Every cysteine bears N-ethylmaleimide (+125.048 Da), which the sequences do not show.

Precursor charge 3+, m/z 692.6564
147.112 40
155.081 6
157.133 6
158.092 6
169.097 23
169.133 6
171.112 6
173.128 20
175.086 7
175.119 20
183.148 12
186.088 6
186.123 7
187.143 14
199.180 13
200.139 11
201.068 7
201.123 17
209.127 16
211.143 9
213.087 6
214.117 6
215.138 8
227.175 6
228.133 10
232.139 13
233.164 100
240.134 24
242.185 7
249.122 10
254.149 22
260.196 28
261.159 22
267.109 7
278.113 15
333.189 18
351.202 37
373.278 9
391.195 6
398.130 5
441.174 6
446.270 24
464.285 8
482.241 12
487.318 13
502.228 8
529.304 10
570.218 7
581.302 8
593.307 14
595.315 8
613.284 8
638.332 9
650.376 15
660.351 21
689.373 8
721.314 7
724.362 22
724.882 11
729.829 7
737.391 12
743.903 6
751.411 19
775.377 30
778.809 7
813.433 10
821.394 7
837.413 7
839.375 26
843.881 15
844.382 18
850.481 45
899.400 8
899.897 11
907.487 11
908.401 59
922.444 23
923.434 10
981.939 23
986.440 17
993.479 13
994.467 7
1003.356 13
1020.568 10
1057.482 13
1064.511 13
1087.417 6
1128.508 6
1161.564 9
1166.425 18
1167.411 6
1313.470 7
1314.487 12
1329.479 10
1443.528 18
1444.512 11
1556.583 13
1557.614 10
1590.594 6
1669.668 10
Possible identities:
  LFECDRDQMYYNLLK: 99%
Modifications: only the fixed ones
Elemental formula: C93H138N22O28S2
Calculated monoisotopic mass: 2074.9492 Da
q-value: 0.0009
Protein match: Leucine-rich PPR motif-containing protein, mitochondrial (Lrpprc, Q5SGE0)
Position in protein: 948-962
Species: Rattus norvegicus
Matched peaks:
- 147.112: y(1)
- 260.196: y(2)
- 373.278: y(3)
- 187.143: y(3)++
- 487.318: y(4)
- 650.376: y(5)
- 843.881: y(12)++
- 908.401: y(13)++
- 981.939: y(14)++
- 261.159: b(2)
- 242.185: y(2)-H2O
- 899.400: y(13)-H2O++
- 233.164: a(2)
- 391.195: YNL internal
- 441.174: YYN internal
- 844.382: y(12)++ iso1
- 899.897: y(13)-H2O++ iso1

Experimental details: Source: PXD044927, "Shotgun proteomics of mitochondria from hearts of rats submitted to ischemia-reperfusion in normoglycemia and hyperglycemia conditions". The sample is from Rattus norvegicus. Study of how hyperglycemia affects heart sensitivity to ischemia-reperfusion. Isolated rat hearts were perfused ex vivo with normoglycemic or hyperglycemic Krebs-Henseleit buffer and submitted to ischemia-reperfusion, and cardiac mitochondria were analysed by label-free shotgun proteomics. Sample conditions: material: cardiac mitochondria; treatment: ex vivo ischemia-reperfusion; medium: hyperglycemic Krebs-Henseleit buffer. Enzymatic digestion was performed using trypsin. Spectra were acquired on Q Exactive HF.